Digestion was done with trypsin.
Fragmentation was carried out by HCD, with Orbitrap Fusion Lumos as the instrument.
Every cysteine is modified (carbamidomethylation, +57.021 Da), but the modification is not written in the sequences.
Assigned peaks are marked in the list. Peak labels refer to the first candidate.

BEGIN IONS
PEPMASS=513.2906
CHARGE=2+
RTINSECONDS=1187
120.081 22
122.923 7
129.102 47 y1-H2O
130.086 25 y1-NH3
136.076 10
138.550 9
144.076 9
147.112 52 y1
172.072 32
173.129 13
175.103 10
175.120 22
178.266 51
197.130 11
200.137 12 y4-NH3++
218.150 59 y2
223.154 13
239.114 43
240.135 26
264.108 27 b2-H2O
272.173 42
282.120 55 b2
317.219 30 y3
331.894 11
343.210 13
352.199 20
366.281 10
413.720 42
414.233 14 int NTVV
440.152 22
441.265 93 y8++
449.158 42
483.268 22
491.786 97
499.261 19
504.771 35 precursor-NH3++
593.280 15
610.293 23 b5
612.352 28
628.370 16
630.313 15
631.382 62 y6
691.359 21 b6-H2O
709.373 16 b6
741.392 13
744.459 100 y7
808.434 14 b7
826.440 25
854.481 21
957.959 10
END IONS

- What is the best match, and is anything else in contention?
  1. [+43.0058]-THINTVVAK	fairly confident

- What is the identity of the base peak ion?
  mz=744.459; ion=y7; description=the last 7 residues (INTVVAK), charge 1+

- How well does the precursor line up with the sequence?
  +0.1 ppm, based on a calculated m/z of 513.2905.

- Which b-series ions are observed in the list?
  b2, b5, b6 and b7.

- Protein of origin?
  Reticulon-1 (Rtn1, Q8K0T0), residues 759 to 767.